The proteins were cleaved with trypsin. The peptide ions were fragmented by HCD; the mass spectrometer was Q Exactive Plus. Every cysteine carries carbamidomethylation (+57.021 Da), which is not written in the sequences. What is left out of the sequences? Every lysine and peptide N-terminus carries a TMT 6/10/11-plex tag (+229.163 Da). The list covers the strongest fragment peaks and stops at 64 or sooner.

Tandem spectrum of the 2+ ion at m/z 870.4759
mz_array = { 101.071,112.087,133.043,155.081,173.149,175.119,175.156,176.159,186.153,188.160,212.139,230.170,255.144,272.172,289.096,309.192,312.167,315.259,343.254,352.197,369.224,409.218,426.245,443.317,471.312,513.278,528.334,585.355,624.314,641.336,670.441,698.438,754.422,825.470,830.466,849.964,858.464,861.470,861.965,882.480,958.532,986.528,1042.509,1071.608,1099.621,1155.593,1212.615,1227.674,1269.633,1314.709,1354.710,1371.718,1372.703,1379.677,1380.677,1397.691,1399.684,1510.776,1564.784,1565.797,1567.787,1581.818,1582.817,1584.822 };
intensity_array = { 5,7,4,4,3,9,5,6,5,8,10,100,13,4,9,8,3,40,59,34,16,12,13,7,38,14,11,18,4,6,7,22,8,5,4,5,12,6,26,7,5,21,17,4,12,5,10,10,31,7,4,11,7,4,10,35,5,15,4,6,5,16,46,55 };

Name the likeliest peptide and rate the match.
1. LQGGICQLQSGPPR (confidence 99%)

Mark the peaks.
cleaved tag at 230.170, b1 at 343.254, a1 at 315.259, b2 at 471.312, y13 at 1397.691, y3-NH3 at 352.197, y12 at 1269.633, p-NH3++ at 861.965, b5 at 698.438, b7 at 986.528, b4 at 585.355, y9 at 1042.509, y3 at 369.224, y5 at 513.278, y4 at 426.245, y2-NH3 at 255.144, b6 at 858.464, b8 at 1099.621, y4-NH3 at 409.218, b11 at 1371.718, b3 at 528.334, b9 at 1227.674, y13-NH3 at 1380.677, y11 at 1212.615, int. CQ at 289.096, y1 at 175.119, y7 at 754.422, a2 at 443.317, a5 at 670.441, imm R-NH3 at 112.087, b10 at 1314.709, y8 at 882.480, y6 at 641.336, p-H2O++ at 861.470, a7 at 958.532, imm Q at 101.071, y10 at 1155.593, int. GP at 155.081, y2 at 272.172, b11-NH3 at 1354.710, imm C(cam) at 133.043, y6-NH3 at 624.314, y13-H2O at 1379.677

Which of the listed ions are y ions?
y1, y2, y3, y4, y5, y6, y7, y8, y9, y10, y11, y12 and y13.

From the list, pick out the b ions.
b1, b2, b3, b4, b5, b6, b7, b8, b9, b10 and b11.